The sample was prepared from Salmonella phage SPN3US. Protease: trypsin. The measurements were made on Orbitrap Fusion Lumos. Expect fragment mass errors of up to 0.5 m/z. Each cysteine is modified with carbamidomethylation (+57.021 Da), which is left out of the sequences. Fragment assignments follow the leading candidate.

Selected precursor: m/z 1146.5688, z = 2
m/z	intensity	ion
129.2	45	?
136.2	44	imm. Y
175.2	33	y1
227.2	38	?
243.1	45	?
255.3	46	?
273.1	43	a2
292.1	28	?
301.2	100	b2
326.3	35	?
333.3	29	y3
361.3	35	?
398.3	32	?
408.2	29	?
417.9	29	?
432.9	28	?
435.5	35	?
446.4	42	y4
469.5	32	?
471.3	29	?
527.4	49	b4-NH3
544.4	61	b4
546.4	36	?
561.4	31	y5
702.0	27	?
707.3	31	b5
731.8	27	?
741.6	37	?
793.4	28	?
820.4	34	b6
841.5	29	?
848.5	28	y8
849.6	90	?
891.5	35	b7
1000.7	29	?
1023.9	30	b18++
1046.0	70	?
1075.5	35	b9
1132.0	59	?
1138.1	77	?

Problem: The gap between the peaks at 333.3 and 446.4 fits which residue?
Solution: A residue mass of 113.1, that of leucine or isoleucine (L/I), matches the observed gap of 113.1.

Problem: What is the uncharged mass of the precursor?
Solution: That works out to 2291.123 Da: (m/z − 1.00728) × 2.

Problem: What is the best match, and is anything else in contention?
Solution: HYQDYLALAQQISAEDISAR (near certain, 99%)

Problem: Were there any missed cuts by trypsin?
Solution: No site was missed.

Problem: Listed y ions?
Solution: y1, y3, y4, y5 and y8.

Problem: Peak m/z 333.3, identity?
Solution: Peak at m/z 333.3, assigned y3: the last 3 residues (SAR), charge 1+.

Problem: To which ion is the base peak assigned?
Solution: The peak at m/z 301.2 belongs to b2, i.e. the first 2 residues (HY), charge 1+.